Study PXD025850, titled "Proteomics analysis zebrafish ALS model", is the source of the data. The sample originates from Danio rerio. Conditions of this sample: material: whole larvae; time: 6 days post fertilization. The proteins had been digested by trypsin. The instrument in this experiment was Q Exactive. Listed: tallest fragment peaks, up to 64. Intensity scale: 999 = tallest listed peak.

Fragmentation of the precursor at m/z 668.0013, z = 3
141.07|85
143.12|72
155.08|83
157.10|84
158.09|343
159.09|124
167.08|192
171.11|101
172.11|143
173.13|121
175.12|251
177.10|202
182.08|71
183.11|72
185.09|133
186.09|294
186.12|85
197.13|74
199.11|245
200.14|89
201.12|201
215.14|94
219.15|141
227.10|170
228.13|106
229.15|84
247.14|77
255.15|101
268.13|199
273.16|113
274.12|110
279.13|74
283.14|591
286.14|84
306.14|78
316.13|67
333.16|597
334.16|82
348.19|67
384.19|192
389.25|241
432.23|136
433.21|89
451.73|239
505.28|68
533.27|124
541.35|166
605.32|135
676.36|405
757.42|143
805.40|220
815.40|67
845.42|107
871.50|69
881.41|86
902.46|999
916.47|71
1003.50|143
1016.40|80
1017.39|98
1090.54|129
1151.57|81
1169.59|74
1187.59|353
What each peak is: 175.12 (y_1 +R); 389.25 (y_3 +IT); 605.32 (y_5 +TD); 676.36 (y_6 +A); 805.40 (y_7 +E); 902.46 (y_8 +P); 451.73 (y_8++); 1003.50 (y_9 +T); 1090.54 (y_10 +S); 1187.59 (y_11 +P); 186.09 (b_2 +NA); 333.16 (b_3 +F); 533.27 (b_5 +VT); 815.40 (b_8 +PGQ); 186.12 (y_3-H2O++); 1169.59 (y_11-H2O); 316.13 (b_3-NH3); 158.09 (a_2); 505.28 (a_5); 155.08 (internal-PG); 157.10 (internal-PS-CO); 167.08 (internal-PS-H2O); 171.11 (internal-TP-CO); 173.13 (internal-VT-CO); 183.11 (internal-VT-H2O); 185.09 (internal-PS); 197.13 (internal-IT-H2O); 199.11 (internal-TP); 201.12 (internal-VT); 215.14 (internal-IT); 219.15 (internal-FV-CO); 227.10 (internal-PE); 247.14 (internal-FV); 268.13 (internal-PST-H2O); 283.14 (internal-PGQ); 286.14 (internal-PST); 348.19 (internal-FVT); 384.19 (internal-TPGQ)
First choice: NAFVTPGQPSTPEATDITR
How sure: 0.99
Error: +0.9 ppm
Cleavages seen: 12 of 18
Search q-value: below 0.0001
Protein: Titin isoform X1 (ttn.1, A0AC58GHJ4)
Residues: 21404-21422
Organism: Danio rerio
Measured neutral mass: 2000.982 Da
Order taken from the database: N1-A2, V4-T5, P6-Q8, T15-D16, I17-T18